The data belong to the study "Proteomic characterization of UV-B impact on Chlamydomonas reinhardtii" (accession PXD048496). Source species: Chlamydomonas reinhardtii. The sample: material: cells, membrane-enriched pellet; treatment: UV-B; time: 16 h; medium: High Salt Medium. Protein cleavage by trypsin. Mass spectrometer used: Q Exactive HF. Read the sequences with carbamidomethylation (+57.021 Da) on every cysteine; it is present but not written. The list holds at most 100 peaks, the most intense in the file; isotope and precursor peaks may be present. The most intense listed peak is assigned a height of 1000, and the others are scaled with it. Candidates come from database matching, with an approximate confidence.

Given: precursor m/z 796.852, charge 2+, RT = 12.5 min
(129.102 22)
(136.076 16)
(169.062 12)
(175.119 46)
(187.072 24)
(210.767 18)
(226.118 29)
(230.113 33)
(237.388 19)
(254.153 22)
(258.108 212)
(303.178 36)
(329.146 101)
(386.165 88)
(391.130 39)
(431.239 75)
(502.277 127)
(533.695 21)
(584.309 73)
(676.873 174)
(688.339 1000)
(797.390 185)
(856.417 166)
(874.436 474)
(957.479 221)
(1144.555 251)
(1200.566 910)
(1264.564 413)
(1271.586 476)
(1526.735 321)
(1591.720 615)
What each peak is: 175.119: y1, 303.178: y2, 431.239: y3, 502.277: y4, 688.339: y6, 874.436: y8, 1264.564: y12, 187.072: b2, 258.108: b3, 329.146: b4, 386.165: b5, 957.479: y9-64, 1200.566: y12-64, 169.062: b2-18, 230.113: a3, 391.130: internal-GGEM(ox)
Candidate peptides: {"(fo)-SAAAGGEM(ox)SVGEAQQR": 0.90}
Elemental formula: C61H101N21O27S; Theoretical neutral mass: 1591.6896 Da; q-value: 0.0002; Taxon: Chlamydomonas reinhardtii; Residues whose order the peaks leave open: S1-A2, G6-M8, S9-V10, G11-E12